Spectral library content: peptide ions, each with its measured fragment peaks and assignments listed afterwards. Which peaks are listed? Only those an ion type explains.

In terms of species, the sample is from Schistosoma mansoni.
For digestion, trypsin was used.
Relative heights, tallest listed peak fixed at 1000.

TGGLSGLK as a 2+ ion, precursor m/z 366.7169
m=74.06 h=371 = a1,
m=86.10 h=1000 = immonium L/I,
m=129.10 h=299 = y1-H2O,
m=131.08 h=63 = a2,
m=159.08 h=82 = b2,
m=216.10 h=22 = b3,
m=260.20 h=22 = y2,
m=404.25 h=87 = y4,
m=574.36 h=52 = y6,
m=631.38 h=53 = y7
Posterior probability: 99%

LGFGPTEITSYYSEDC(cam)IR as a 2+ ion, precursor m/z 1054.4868
m=155.08 h=60 = internal GP,
m=171.11 h=83 = b2,
m=175.12 h=318 = y1,
m=181.10 h=82 = internal PT-H2O,
m=197.13 h=67 = internal IT-H2O,
m=199.11 h=97 = internal PT,
m=215.14 h=55 = internal IT,
m=271.18 h=52 = y2-NH3,
m=288.20 h=94 = y2,
m=310.14 h=108 = internal PTE-H2O,
m=328.15 h=111 = internal PTE,
m=448.23 h=328 = y3,
m=563.26 h=146 = y4,
m=684.34 h=98 = b7-H2O,
m=692.31 h=56 = y5,
m=779.32 h=200 = y6,
m=942.40 h=322 = y7,
m=1105.46 h=271 = y8,
m=1192.49 h=432 = y9,
m=1293.54 h=1000 = y10,
m=1406.63 h=502 = y11,
m=1535.66 h=102 = y12,
m=1636.72 h=64 = y13,
m=1733.76 h=59 = y14,
m=1734.77 h=90 = y14 13C
Posterior probability: 99%

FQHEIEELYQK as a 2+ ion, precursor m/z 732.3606
m=101.07 h=269 = immonium Q,
m=102.06 h=79 = immonium E,
m=110.07 h=901 = immonium H,
m=120.08 h=1000 = immonium F,
m=129.10 h=810 = y1-H2O,
m=130.09 h=392 = y1-NH3,
m=136.08 h=755 = immonium Y,
m=147.11 h=503 = y1,
m=249.10 h=142 = internal HE-H2O,
m=257.16 h=158 = y2-H2O,
m=258.15 h=507 = y2-NH3,
m=259.11 h=350 = b2-NH3,
m=267.11 h=388 = internal HE,
m=275.17 h=124 = y2,
m=276.14 h=97 = b2,
m=292.13 h=153 = internal YQ,
m=395.18 h=100 = b3-H2O,
m=413.19 h=233 = b3,
m=438.23 h=266 = y3,
m=542.24 h=500 = b4,
m=551.32 h=194 = y4,
m=655.32 h=198 = b5,
m=680.36 h=98 = y5,
m=809.41 h=326 = y6,
m=922.49 h=510 = y7,
m=1026.49 h=163 = b8,
m=1051.53 h=466 = y8,
m=1188.59 h=603 = y9
Posterior probability: 99%

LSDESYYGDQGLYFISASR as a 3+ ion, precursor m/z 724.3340
m=158.09 h=82 = y1-NH3,
m=173.13 h=74 = a2,
m=175.12 h=198 = y1,
m=201.12 h=67 = b2,
m=203.07 h=35 = internal SD,
m=245.08 h=36 = internal DE,
m=245.12 h=92 = y2-NH3,
m=249.16 h=155 = internal LY-CO,
m=262.15 h=45 = y2,
m=277.15 h=64 = internal LY,
m=283.14 h=183 = internal YF-CO,
m=299.17 h=33 = internal QGL,
m=311.14 h=73 = internal YF,
m=332.11 h=37 = internal SDE,
m=333.19 h=40 = y3,
m=336.12 h=53 = internal YGD,
m=420.22 h=476 = y4,
m=533.30 h=653 = y5,
m=677.27 h=34 = b6-H2O,
m=680.37 h=878 = y6,
m=843.44 h=1000 = y7,
m=956.52 h=102 = y8,
m=1013.54 h=286 = y9,
m=1215.48 h=60 = b11
Posterior probability: 99%